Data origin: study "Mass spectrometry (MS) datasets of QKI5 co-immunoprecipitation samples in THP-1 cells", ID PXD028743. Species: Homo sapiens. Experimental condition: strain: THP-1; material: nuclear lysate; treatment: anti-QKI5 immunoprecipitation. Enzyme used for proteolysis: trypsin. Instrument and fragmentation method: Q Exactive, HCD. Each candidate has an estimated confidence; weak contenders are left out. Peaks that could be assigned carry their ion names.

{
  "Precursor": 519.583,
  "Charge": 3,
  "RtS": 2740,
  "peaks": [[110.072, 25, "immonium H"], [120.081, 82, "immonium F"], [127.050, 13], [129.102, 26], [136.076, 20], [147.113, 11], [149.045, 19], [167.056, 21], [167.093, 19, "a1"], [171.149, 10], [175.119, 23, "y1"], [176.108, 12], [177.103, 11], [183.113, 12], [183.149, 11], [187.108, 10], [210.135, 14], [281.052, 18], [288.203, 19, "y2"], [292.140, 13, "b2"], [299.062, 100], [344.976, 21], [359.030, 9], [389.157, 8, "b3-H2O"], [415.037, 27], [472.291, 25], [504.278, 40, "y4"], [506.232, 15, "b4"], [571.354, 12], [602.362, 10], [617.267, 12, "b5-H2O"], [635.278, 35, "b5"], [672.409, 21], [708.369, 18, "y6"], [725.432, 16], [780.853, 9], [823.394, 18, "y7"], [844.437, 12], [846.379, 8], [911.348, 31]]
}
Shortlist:
1. H[Carbamidomethyl]PDVEVDGFSELR, 50%
2. [Carbamidomethyl]-HPDVEVDGFSELR, 20%
Measured neutral mass: 1555.727 Da